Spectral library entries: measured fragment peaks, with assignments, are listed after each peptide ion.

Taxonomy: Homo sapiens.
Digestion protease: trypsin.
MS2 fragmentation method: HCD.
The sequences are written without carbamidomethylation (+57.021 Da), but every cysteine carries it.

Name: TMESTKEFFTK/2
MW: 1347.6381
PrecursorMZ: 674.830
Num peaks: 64
101.072 19
104.053 8 imm M
110.072 21
120.081 18 imm F
129.067 4
129.103 70 y1-H2O
130.087 21 y1-NH3
133.043 10
136.076 10
139.087 7
147.113 35 y1
157.098 96
167.082 10
171.114 4
171.150 17
175.120 20
185.092 9
185.165 8
201.124 8
205.101 100 a2
205.120 4
212.141 4
213.088 8
216.099 4
223.156 8
230.096 8
230.151 12 y2-H2O
233.096 49 b2
240.134 4
244.166 4
248.161 23 y2
251.151 8
274.188 10
314.172 9
362.140 10 b3
369.225 23
395.233 8 y3
494.261 4 y8^2
542.299 17 y4
549.780 14 y9-H2O^2
558.784 15 y9^2
594.817 8
624.302 8 y10^2
624.803 8 y10^2 M+1
653.329 13 y5-H2O
665.825 11 p-H2O^2
671.344 17 y5
716.420 19
723.346 7
791.349 4
796.367 8
799.436 12 y6
807.354 7 b7
879.488 18
900.477 13 y7
954.436 8 b8
959.445 8
987.519 32 y8
1091.563 19
1098.548 14 y9-H2O
1099.537 9 y9-NH3
1100.576 17
1101.500 7 b9
1116.563 32 y9
Confidence in the match: 99%

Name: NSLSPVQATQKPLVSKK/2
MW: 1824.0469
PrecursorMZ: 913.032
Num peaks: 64
101.560 7
110.072 11
129.103 64 y1-H2O
130.087 7 y1-NH3
147.113 14 y1
169.134 10 int PV-CO
174.088 9 a2
175.118 9
197.129 11 int PV
201.124 9 int SL
202.082 51 b2
216.136 13 int SK
244.167 10
275.210 7 y2
297.157 30 b3-H2O
298.140 12 b3-NH3
315.167 59 b3
315.202 12 int VSK
325.188 40 int PVQ
362.240 53 y3
367.162 7
384.190 21 b4-H2O
385.172 7 b4-NH3
402.198 36 b4
410.241 11
416.251 9
461.310 11 y4
525.338 8 int PLVSK
539.285 9
554.324 8
600.335 23
605.867 8 y11-NH3^2
614.361 7
625.337 10
652.365 11
671.449 76 y6
703.911 9 y13-NH3^2
709.351 10 b7-NH3
710.373 8
712.441 79 y13^2
724.362 8
753.433 11
755.950 28 y14^2
756.452 30 y14^2 M+1
756.964 9
767.424 8 b15-NH3^2
799.544 12 y7
812.486 9 y15^2
847.431 10
848.437 23
849.456 100
850.442 12
895.516 11
903.936 10
904.511 32 p-NH3^2
986.506 9
987.521 10
1028.648 33 y9
1099.693 42 y10
1100.680 29
1227.727 25 y11
1423.874 49 y13
1510.895 11 y14
1511.905 12 y14 M+1
Confidence in the match: 99%

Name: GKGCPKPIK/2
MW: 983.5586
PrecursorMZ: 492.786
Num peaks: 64
110.072 10
129.103 100 y1-H2O
130.087 16 y1-NH3
133.062 5
139.087 2
141.103 5
147.113 27 y1
151.087 2
169.098 7 b2-NH3
175.119 13
180.103 6
183.150 8
186.125 19 b2
191.082 2
197.129 4
203.104 2
204.135 3
206.138 2
211.144 3
212.106 2
218.061 2
218.150 2
225.136 2 b3-H2O
226.155 28
231.099 2
240.136 2
243.145 2 b3
251.152 2
260.173 2
260.198 3 y2
262.152 2
303.216 3
305.183 2
312.177 5
357.251 20 y3
374.149 6
385.222 7
386.186 3 int CPK
403.181 7 b4
405.740 2
409.230 2
428.262 2
435.688 2
436.292 2 int PKPI
459.732 3
460.239 3
466.759 8
485.344 2 y4
564.388 3
582.400 19 y5
592.292 2
596.320 5
600.311 6
628.324 6 b6
653.343 2
696.376 7
721.335 3
722.336 7
723.333 7
741.368 3
742.433 3 y6
781.437 2
799.452 53 y7
838.461 14 b8
Confidence in the match: 99%

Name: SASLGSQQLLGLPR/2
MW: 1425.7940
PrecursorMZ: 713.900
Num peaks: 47
120.081 17
129.103 8
133.216 6
138.054 7
147.112 9
159.077 10 b2
159.091 13
175.119 10 y1
186.527 6
186.544 8
187.070 12
204.086 7
206.819 6
219.148 12
228.097 17 b3-H2O
231.019 8
246.108 16 b3
256.003 10
272.171 80 y2
273.033 8
279.134 73
284.008 54
286.139 13
305.990 44
306.989 14
308.986 12
313.023 100
341.183 12 b4-H2O
395.949 10
399.223 15
442.275 66 y4
496.986 12
502.212 17
555.362 40 y5
601.280 21
668.445 36 y6
796.507 18 y7
866.459 45
867.473 16
924.565 16 y8
995.498 21
1011.588 20 y9
1068.614 99 y10
1252.104 14
1325.297 13
1432.845 13
1467.285 12
Confidence in the match: 90%

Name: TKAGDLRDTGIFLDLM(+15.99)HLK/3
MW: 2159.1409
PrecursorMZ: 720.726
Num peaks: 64
101.072 6
102.056 5
110.072 27 imm H
115.087 5
120.081 45 imm F
129.103 100 y1-H2O
130.087 11 y1-NH3
136.076 16
137.117 5
143.118 5 int GI-CO
147.113 12 y1
157.134 7
159.113 7
169.097 7
171.113 9 int GI
171.150 14
173.129 11
175.119 8
183.114 9
183.150 6
185.129 9
185.165 8
186.125 5
199.108 7
199.181 5
200.140 6 int KA
201.124 15
212.104 6
212.140 9 b2-H2O
228.135 9
230.151 25 b2
233.166 7
282.182 8
301.188 6 b3
397.257 6 y3
473.237 5 b5
516.784 7 y8^2
550.809 8
564.807 10 b11^2
593.380 6 y5-CH4SO
638.341 11 b12^2
657.379 11 y5
687.375 8
693.473 5
699.391 6 p-CH4SO^3
699.725 9 p-CH4SO^3 M+1
701.373 6
722.419 8
750.323 6
772.408 13 y6
812.468 10 y14-CH4SO^2
824.377 5
844.467 14 y14^2
882.466 6 b16^2
885.496 7 y7
898.490 6 y16-CH4SO^2
930.493 13 y16^2
934.011 28 y17-CH4SO^2
957.506 6 y17-NH3^2
966.010 58 y17^2
1032.561 9 y8
1128.606 7 b11
1274.641 5
1275.656 6
Confidence in the match: 99%